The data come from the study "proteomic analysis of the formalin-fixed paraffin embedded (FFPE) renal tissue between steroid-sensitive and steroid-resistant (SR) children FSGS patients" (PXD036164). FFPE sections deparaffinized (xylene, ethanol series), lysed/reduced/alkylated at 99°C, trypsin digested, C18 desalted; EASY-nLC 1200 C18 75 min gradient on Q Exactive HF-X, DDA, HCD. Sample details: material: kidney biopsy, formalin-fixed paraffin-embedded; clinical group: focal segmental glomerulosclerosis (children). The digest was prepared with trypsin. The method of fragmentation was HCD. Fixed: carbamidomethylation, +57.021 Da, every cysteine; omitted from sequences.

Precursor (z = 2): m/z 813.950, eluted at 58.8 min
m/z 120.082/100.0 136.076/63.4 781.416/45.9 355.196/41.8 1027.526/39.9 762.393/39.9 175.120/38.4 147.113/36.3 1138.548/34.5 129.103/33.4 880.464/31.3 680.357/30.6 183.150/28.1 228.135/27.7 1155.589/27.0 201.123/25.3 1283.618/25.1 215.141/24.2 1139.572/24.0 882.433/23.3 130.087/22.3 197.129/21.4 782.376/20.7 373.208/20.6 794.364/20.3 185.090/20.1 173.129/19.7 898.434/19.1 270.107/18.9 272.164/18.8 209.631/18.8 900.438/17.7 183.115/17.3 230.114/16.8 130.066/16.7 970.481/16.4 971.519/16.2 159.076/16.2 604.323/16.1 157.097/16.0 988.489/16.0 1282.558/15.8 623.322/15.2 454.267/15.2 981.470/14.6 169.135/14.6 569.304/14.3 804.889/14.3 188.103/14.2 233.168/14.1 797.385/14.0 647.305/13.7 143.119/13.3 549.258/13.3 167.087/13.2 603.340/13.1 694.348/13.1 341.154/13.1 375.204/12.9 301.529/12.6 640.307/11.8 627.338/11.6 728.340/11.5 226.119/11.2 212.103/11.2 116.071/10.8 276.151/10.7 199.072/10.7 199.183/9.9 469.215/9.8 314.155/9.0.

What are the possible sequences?
SALTVQFVTGSFIEK
Match probability: 99%

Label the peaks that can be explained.
  120.082 immonium F
  129.103 y1-H2O
  130.087 y1-NH3
  147.113 y1
  159.076 b2
  272.164 b3
  276.151 y2
  355.196 b4-H2O
  373.208 b4
  375.204 VQF internal
  454.267 b5-H2O
  569.304 y10-H2O^2
  680.357 y6
  781.416 y7
  880.464 y8
  1027.526 y9
  1155.589 y10

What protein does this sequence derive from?
Ras-related protein Rap-2b (RAP2B, P61225), residues 17 to 31.

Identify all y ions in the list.
y1, y2, y6, y7, y8, y9 and y10.

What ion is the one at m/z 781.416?
m/z 781.416, ion y7, the last 7 residues (TGSFIEK), charge 1+.